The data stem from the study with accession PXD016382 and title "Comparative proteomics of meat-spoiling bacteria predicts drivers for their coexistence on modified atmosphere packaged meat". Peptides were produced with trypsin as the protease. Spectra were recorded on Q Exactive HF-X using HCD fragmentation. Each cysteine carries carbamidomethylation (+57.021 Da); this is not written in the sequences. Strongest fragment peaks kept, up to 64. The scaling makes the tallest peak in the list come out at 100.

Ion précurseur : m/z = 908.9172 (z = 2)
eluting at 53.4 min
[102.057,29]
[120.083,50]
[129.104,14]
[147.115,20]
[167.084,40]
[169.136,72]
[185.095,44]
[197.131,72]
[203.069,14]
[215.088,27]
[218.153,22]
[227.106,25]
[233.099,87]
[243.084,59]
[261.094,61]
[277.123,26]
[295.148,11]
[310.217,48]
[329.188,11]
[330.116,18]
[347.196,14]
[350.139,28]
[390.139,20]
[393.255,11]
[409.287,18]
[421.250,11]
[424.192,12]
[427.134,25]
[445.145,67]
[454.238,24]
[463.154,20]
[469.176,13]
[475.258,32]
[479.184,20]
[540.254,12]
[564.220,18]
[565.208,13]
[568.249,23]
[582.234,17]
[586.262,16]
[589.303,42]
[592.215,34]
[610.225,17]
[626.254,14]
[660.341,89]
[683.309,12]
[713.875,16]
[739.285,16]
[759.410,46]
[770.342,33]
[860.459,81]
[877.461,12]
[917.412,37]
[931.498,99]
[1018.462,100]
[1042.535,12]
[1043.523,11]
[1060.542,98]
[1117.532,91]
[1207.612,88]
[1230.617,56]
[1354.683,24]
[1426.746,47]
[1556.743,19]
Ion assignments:
  102.057 a1
  120.083 imm. F
  129.104 y1-H2O
  147.115 y1
  203.069 internal-SD
  218.153 y2
  233.099 a2
  243.084 b2-H2O
  261.094 b2
  277.123 internal-FE
  295.148 internal-FF
  329.188 y3-H2O
  330.116 b3-H2O
  347.196 y3
  350.139 internal-SDF
  424.192 internal-FFE
  445.145 b4-H2O
  463.154 b4
  475.258 y5
  582.234 a5
  589.303 y6
  592.215 b5-H2O
  610.225 b5
  660.341 y7
  739.285 b6-H2O
  759.410 y8
  860.459 y9
  931.498 y10
  1042.535 y11-H2O
  1043.523 y11-NH3
  1060.542 y11
  1207.612 y12
  1354.683 y13
  1556.743 y15
What it could be:
#1 EMSDFFEATVANGAEAK (0.99)
Mods: none; Elemental formula: C78H117N19O29S; Calculated monoisotopic mass: 1815.7985 Da; Share of listed intensity explained: 57%; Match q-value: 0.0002; Measured neutral mass: 1815.820 Da; Residues whose order the peaks leave open: E1-M2, S3-D4, G13-A14
Probable co-eluting peptide: EMEPVIVTFSNDGSYK, charge 2, m/z 908.44; its peaks: b3 390.139, y4 454.238, b5 586.262, y6 683.309, y7 770.342, y8 917.412, y9 1018.462, y10 1117.532, y11 1230.617, y13 1426.746